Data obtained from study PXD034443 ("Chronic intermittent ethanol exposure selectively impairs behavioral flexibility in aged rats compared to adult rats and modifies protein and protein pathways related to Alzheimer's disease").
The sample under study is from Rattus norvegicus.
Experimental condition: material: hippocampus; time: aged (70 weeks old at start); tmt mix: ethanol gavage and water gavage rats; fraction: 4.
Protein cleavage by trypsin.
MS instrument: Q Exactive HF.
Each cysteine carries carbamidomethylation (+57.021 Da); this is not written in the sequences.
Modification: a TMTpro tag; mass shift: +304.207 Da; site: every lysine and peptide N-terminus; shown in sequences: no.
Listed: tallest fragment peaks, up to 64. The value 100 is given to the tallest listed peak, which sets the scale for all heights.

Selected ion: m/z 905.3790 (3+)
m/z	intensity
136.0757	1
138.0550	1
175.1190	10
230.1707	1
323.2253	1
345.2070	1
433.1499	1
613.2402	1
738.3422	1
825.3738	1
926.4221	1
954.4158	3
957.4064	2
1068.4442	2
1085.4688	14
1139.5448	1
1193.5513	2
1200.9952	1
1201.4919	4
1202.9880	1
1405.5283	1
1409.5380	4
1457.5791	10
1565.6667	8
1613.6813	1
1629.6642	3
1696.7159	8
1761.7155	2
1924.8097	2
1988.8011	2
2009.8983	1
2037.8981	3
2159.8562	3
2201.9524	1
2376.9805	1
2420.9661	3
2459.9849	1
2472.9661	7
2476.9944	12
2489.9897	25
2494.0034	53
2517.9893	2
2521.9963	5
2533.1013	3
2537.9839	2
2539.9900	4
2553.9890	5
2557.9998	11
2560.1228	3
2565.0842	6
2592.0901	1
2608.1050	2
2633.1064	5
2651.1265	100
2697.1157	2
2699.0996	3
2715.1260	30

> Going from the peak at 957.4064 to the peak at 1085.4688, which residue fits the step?
Between the peaks lies a gap of 128.0624, matching glutamine (Q), for which the residue mass is 128.0586.

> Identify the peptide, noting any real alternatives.
#1 GESCSEM[Oxidation]RPCDQSSGLYCDR | high, 99%

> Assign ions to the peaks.
  136.0757 imm. Y
  175.1190 y1
  433.1499 y3-17
  613.2402 y4
  738.3422 b4
  825.3738 b5
  926.4221 a6
  954.4158 b6
  957.4064 y8
  1068.4442 y9-17
  1085.4688 y9
  1193.5513 b8-64
  1457.5791 y12
  1565.6667 b11-64
  1613.6813 y13
  1629.6642 b11
  1696.7159 y14-64
  1924.8097 b15-64
  1988.8011 b15
  2037.8981 b16-64
  2159.8562 y18-64
  2521.9963 b19-18